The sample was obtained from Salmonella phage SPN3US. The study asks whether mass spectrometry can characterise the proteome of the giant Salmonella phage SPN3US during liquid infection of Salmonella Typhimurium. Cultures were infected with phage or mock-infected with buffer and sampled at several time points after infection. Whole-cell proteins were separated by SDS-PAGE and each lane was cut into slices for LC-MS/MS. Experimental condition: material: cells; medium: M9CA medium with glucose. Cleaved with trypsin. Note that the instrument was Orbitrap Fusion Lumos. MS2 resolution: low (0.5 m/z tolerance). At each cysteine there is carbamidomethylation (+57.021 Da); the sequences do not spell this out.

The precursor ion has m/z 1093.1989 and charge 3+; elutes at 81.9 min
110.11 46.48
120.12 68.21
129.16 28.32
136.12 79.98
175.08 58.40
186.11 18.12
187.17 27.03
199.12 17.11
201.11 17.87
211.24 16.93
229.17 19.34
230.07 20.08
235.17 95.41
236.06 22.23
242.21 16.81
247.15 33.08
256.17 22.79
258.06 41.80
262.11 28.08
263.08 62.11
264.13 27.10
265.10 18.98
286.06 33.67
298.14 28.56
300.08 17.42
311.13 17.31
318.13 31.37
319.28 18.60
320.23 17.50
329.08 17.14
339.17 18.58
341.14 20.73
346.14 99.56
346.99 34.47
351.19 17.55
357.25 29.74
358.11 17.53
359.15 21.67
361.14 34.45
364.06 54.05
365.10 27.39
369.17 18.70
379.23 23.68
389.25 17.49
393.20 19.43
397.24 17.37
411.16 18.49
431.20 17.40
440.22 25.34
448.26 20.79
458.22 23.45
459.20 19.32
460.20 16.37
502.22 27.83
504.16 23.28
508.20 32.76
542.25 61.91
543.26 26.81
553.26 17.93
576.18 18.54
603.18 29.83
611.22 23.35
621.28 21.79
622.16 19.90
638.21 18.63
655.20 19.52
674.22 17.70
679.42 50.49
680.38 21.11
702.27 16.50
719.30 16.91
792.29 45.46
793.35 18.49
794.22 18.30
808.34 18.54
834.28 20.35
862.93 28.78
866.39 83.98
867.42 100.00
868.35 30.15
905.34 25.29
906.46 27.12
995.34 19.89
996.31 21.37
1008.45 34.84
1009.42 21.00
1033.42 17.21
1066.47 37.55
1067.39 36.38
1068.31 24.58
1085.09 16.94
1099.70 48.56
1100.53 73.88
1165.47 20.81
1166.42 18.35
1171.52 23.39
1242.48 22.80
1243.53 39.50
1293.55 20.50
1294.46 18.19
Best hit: VYTAGEVFNVPGHSEFHLQVAEPASYLCR [near certain, 99%]
PTMs: only the fixed ones | Elemental formula: C148H217N39O44S | Theoretical neutral mass: 3276.5662 Da | Precursor error: +2.6 ppm | Explained intensity: 37% | Bond coverage: 13 of 28 | Precursor neutral mass: 3276.575 Da | Residues the ladder does not order: V1-Y2, A4-E6, V7-F8, N9-V10, P11-L18, P23-S25, L27-C28
Fragment annotation: 175.08 [y1 +R], 448.26 [y3 +LC], 611.22 [y4 +Y], 866.39 [y7 +PAS], 995.34 [y8 +E], 1066.47 [y9 +A], 1165.47 [y10 +V], 1293.55 [y11 +Q], 1099.70 [y19^2], 263.08 [b2 +VY], 364.06 [b3 +T], 621.28 [b6 +AGE], 867.42 [b8 +VF], 318.13 [y2-NH3], 431.20 [y3-NH3], 346.14 [b3-H2O], 702.27 [b7-H2O], 235.17 [a2], 110.11 [imm H], 120.12 [imm F], 136.12 [imm Y], 868.35 [b8 13C], 1166.42 [y10 13C], 1294.46 [y11 13C]